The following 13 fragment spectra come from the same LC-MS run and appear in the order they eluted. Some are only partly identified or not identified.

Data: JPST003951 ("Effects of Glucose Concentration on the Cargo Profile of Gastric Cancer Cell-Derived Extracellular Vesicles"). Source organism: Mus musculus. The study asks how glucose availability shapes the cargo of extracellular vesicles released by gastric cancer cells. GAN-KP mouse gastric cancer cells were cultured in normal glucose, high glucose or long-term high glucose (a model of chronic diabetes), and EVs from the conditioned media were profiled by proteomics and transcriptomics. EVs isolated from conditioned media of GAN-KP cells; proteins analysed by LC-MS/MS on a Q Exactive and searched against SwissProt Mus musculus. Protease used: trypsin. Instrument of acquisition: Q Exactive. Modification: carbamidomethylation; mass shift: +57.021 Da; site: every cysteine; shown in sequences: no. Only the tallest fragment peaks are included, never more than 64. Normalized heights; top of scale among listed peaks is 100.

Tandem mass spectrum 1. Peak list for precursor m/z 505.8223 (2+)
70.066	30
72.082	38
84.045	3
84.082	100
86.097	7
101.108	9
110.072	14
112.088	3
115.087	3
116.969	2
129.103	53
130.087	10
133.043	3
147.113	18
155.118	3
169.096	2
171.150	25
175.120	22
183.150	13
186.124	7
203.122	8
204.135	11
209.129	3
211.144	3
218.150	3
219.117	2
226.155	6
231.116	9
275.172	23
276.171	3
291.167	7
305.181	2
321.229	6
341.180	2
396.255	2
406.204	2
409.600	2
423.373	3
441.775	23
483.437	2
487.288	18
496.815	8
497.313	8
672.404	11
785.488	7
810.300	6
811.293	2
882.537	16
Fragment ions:
mz,ion
147.113,y1 +K
218.150,y2 +A
487.288,y5 +PAT
672.404,y7 +GK
785.488,y8 +I
882.537,y9 +P
441.775,y9^2+
226.155,b2 +KP
129.103,y1-H2O
130.087,y1-NH3
209.129,b2-NH3
321.229,b3-H2O
101.108,a1
496.815,precursor-H2O^2+
497.313,precursor-NH3^2+
341.180,PATA internal
70.066,P immonium
84.082,K-NH3 immonium
86.097,L/I immonium
Match: KPIGKPATAK (prob. 99%)

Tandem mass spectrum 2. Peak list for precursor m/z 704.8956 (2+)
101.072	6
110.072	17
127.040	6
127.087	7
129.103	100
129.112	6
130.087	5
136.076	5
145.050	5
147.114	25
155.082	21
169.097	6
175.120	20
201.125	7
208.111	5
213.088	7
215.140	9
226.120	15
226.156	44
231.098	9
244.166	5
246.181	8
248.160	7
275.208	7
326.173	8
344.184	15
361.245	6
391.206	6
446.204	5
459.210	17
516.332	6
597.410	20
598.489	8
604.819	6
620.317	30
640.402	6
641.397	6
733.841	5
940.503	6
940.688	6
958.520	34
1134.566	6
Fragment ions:
mz,ion
147.114,y1 +K
275.208,y2 +K
958.520,y9
155.082,b2 +GP
226.120,b3 +A
1134.566,b12
129.103,y1-H2O
130.087,y1-NH3
940.503,y9-H2O
208.111,b3-H2O
127.087,a2
326.173,PDL internal
Match: GPAPKPDLSAAEKK (prob. 90%)

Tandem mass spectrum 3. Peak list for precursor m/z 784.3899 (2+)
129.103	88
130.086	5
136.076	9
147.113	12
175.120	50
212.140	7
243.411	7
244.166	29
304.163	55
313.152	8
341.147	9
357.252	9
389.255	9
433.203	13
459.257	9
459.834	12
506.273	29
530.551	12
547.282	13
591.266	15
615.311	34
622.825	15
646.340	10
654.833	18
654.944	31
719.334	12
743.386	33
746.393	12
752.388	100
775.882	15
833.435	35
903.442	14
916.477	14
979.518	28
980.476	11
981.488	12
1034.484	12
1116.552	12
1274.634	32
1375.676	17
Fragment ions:
mz,ion
175.120,y1 +R
389.255,y3 +LT
752.388,y6 +EYA
719.334,b6
1375.676,y12-CH4SO
775.882,precursor-NH3^2+
313.152,PQS internal
136.076,Y immonium
Match: KMPQSM[Oxidation]PEYALTR (prob. 65%); or KM[Oxidation]PQSMPEYALTR (prob. 25%)
These differ only in where the modification sits.

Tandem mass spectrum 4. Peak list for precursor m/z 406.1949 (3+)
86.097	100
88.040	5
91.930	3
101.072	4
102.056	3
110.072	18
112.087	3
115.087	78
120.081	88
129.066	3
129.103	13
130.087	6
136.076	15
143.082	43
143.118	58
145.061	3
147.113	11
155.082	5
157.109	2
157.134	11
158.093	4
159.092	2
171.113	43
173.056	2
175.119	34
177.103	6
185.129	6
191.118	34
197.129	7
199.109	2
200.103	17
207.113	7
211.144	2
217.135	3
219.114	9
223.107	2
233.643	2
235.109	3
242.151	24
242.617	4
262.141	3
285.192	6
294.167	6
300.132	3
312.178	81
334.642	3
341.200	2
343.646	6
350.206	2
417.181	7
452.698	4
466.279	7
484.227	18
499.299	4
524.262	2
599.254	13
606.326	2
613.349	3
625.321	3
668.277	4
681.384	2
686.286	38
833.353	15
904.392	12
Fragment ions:
mz,ion
175.119,y1 +R
484.227,b4
242.617,b4^2+
599.254,b5 +D
300.132,b5^2+
686.286,b6 +S
343.646,b6^2+
158.093,y1-NH3
668.277,b6-H2O
334.642,b6-H2O^2+
112.087,R-NH3 immonium
Match: [Acetyl]-MPRGDSEQVR (prob. 90%)

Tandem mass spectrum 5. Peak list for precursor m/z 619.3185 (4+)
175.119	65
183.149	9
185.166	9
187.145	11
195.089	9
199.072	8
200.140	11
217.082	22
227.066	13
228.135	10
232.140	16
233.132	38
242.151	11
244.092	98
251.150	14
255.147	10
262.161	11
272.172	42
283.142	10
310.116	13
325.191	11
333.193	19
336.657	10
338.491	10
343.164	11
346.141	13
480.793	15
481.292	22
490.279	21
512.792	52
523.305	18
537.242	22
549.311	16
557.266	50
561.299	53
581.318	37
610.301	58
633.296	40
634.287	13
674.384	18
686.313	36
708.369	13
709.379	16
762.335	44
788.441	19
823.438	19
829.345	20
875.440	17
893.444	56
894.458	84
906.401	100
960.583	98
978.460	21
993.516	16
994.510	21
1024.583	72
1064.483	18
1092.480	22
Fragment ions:
mz,ion
175.119,y1 +R
1024.583,y8
512.792,y8^2+
581.318,y9^2+ +H
823.438,y15^2+
549.311,y15^3+
228.135,b2 +VQ
537.242,b5 +GHD
829.345,b7 +YE
480.793,y8-CH4SO^2+
200.140,a2
Match: VQGHDYEAGGSVIHPLNLHM[Oxidation]KR (prob. 90%)

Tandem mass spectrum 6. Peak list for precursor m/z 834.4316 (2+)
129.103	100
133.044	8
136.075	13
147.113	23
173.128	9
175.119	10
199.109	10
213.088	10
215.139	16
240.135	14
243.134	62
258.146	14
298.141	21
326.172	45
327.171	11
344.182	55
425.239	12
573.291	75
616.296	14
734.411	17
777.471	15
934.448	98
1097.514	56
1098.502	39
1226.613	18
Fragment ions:
mz,ion
147.113,y1 +K
573.291,y5
934.448,y8 +PTY
1097.514,y9 +Y
243.134,b2 +IE
344.182,b3 +T
734.411,b6 +VKY
129.103,y1-H2O
258.146,y2-H2O
326.172,b3-H2O
425.239,b4-H2O
215.139,a2
199.109,PT internal
298.141,PEA internal
136.075,Y immonium
Match: IETVKYPTYPEAEK (prob. 90%)

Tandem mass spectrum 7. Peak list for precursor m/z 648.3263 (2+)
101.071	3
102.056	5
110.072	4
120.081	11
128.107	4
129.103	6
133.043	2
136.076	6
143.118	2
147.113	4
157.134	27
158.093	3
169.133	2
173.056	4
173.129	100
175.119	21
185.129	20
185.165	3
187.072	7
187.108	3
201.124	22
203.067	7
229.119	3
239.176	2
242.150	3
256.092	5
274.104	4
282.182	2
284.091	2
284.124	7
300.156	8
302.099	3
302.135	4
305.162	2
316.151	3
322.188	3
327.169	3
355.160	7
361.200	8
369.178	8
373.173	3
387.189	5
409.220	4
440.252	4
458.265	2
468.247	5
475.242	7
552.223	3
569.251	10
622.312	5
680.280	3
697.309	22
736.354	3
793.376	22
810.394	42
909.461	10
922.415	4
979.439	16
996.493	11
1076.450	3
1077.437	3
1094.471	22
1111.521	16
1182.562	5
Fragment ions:
mz,ion
175.119,y1 +R
322.188,y2 +F
409.220,y3 +S
569.251,y4 +C
697.309,y5 +Q
810.394,y6 +I
909.461,y7 +V
996.493,y8 +S
1111.521,y9 +D
1182.562,y10 +A
185.129,b2 +LA
300.156,b3 +D
387.189,b4 +S
158.093,y1-NH3
305.162,y2-NH3
552.223,y4-NH3
680.280,y5-NH3
369.178,b4-H2O
468.247,b5-H2O
157.134,a2
187.072,AD internal
187.108,SV internal
203.067,DS internal
242.150,IQ internal
256.092,ADS-H2O internal
274.104,ADS internal
284.124,DSV-H2O internal
302.135,DSV internal
373.173,ADSV internal
101.071,Q immonium
120.081,F immonium
133.043,C(cam) immonium
Match: LADSVIQCSFR (prob. 99%)

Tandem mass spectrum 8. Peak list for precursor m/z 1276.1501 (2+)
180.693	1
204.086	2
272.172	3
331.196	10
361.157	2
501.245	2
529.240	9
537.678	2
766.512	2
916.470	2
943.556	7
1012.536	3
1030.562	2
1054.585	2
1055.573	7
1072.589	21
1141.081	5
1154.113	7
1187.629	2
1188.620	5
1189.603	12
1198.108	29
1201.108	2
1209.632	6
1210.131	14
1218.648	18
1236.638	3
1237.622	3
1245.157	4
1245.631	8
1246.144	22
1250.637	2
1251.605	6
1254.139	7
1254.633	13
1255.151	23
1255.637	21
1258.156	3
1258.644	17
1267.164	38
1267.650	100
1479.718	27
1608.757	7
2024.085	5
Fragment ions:
mz,ion
272.172,y2 +PR
943.556,y8
1072.589,y9 +E
1187.629,y10 +D
1154.113,y21^2+
1218.648,y22^2+ +E
529.240,b5
1251.605,b12
1479.718,b14 +ID
1608.757,b15 +E
1054.585,y9-H2O
1055.573,y9-NH3
1209.632,y22-H2O^2+
1210.131,y22-NH3^2+
501.245,a5
1267.164,precursor-H2O^2+
1267.650,precursor-NH3^2+
Match: DEAGRPVQTPAEIDEGFPLTRPR (prob. 90%)

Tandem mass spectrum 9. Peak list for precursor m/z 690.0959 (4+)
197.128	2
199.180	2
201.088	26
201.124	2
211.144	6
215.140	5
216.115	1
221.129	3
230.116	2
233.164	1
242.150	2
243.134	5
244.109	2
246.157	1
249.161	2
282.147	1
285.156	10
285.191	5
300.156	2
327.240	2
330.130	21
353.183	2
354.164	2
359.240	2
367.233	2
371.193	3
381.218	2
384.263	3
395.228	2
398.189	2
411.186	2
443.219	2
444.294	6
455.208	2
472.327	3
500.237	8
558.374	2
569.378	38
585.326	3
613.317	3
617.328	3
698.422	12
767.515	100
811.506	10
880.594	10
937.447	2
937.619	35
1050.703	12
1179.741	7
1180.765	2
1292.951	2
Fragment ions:
mz,ion
246.157,y2 +AR
359.240,y3 +L
472.327,y4 +L
569.378,y5 +P
285.191,y5^2+
698.422,y6 +E
811.506,y7 +L
285.156,b3 +GQV
381.218,b4-NH3
230.116,TAG internal
300.156,LDA internal
Match: GQVITFLDAHCECTAGWLEPLLAR (prob. 90%)

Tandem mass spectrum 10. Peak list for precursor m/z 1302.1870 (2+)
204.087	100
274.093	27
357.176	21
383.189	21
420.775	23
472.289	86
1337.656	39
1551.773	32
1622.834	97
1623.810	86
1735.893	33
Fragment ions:
mz,ion
472.289,y4
1337.656,y11
1551.773,y13 +TL
1622.834,y14 +A
1735.893,y15 +I
357.176,b3 +QLD
Match: QLDALAQQIATLCATLQEYPSIR (prob. 90%)

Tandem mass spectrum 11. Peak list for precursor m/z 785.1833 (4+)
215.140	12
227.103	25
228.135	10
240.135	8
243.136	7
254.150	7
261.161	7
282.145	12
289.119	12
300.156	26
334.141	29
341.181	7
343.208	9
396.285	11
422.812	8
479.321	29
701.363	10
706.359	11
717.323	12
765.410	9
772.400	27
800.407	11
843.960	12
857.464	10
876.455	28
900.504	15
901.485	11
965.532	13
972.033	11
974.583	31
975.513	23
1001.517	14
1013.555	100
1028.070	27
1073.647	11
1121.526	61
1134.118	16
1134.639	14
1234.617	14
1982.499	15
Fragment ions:
mz,ion
843.960,y13^2+
900.504,y14^2+ +I
1013.555,y16^2+ +PE
1134.118,y19^2+ +GAL
701.363,b7
772.400,b8 +A
240.135,b3-CH4SO
228.135,GAV internal
Match: M[Oxidation]VGQVLGAVGALPEIFTELEISYFLLRR (prob. 60%)

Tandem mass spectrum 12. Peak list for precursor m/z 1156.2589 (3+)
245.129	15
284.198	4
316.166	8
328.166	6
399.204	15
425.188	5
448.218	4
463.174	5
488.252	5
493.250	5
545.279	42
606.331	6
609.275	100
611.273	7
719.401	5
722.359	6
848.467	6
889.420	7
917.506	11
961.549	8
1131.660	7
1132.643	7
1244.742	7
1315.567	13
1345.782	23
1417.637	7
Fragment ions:
mz,ion
425.188,y3 +MM[Oxidation]K
609.275,y5 +PS
722.359,y6 +L
1315.567,y12
848.467,b7
961.549,b8 +L
1131.660,b10 +GL
1244.742,b11 +L
1345.782,b12 +T
545.279,y5-CH4SO
245.129,PF internal
284.198,LLG internal
316.166,PFA internal
488.252,PFATA internal
606.331,PFTFL internal
Match: KNPFTFLLGLLTPFATAFATCSSSATLPSMM[Oxidation]K (prob. 45%); or KNPFTFLLGLLTPFATAFATCSSSATLPSM[Oxidation]MK (prob. 40%)
These differ only in where the modification sits.

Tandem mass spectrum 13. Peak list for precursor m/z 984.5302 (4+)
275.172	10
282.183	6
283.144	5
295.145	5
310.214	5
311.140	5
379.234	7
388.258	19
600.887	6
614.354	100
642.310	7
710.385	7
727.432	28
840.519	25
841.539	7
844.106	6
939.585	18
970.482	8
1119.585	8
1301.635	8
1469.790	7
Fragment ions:
mz,ion
275.172,y3 +GAK
388.258,y4 +I
614.354,y6 +PE
727.432,y7 +L
840.519,y8 +L
939.585,y9 +V
1469.790,y14
1119.585,y20^2+
970.482,b10
1301.635,b13 +PSF
282.183,b3-H2O
283.144,FY-CO internal
295.145,FF internal
310.214,PLV internal
311.140,FY internal
Match: VTVEPQASGTPSFPLVSLFFYVVTDGQEVLLPEIGAK (prob. 90%)